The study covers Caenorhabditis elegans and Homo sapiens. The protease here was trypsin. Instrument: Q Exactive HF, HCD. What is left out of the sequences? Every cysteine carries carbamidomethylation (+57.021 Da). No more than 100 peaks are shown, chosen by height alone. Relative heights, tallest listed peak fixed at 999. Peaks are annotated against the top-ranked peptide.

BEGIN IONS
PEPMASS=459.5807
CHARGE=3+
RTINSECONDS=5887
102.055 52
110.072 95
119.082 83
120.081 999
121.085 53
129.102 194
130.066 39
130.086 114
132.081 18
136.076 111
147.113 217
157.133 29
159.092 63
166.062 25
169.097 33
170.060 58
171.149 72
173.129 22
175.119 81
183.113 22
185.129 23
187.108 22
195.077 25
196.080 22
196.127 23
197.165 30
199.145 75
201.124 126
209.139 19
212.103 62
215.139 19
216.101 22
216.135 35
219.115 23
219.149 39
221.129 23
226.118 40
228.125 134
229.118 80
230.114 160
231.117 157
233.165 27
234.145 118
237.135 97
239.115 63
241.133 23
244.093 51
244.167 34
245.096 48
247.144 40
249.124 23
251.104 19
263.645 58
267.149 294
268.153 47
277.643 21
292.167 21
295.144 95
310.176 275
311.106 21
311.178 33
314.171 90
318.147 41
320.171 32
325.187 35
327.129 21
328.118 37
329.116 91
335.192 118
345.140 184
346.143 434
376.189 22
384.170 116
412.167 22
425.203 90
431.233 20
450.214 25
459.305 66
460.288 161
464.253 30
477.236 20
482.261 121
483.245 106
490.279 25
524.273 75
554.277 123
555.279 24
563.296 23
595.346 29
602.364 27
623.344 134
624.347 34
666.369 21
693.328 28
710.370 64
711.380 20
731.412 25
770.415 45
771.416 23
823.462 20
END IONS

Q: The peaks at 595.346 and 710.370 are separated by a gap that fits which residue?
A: It works out to 115.024, which fits aspartate (D) (residue mass 115.027).

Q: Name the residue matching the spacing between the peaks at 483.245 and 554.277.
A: The residue mass of alanine (A) is 71.037, which matches the gap of 71.032.

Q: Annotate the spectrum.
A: 147.11 is y1; 234.15 is y2; 335.19 is y3; 482.26 is y4; 595.35 is y5; 710.37 is y6; 823.46 is y7; 237.14 is b2; 384.17 is b3; 483.25 is b4; 554.28 is b5; 277.64 is b5++; 129.10 is y1-H2O; 130.09 is y1-NH3; 216.14 is y2-H2O; 159.09 is y3-H2O++; 464.25 is y4-H2O; 320.17 is b3-CH4SO; 490.28 is b5-CH4SO; 563.30 is b10-H2O++; 209.14 is a2; 318.15 is int M(ox)VA; 376.19 is int DIF; 431.23 is int M(ox)VAI; 477.24 is int DIFT; 110.07 is immonium H; 120.08 is immonium F; 121.09 is immonium F iso1; 555.28 is b5 iso1; 711.38 is y6 iso1

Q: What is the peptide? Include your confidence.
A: VHM(ox)VAIDIFTSK [0.99]

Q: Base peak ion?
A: Assignment for m/z 120.081: immonium F, i.e. the immonium ion of phenylalanine.

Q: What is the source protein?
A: Eukaryotic translation initiation factor 5A-2 (iff-2, Q20751, Caenorhabditis elegans), residues 60 to 71.

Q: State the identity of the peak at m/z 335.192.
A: Ion y3 is the peak at m/z 335.192: the last 3 residues (TSK), charge 1+.

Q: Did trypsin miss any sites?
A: There are none.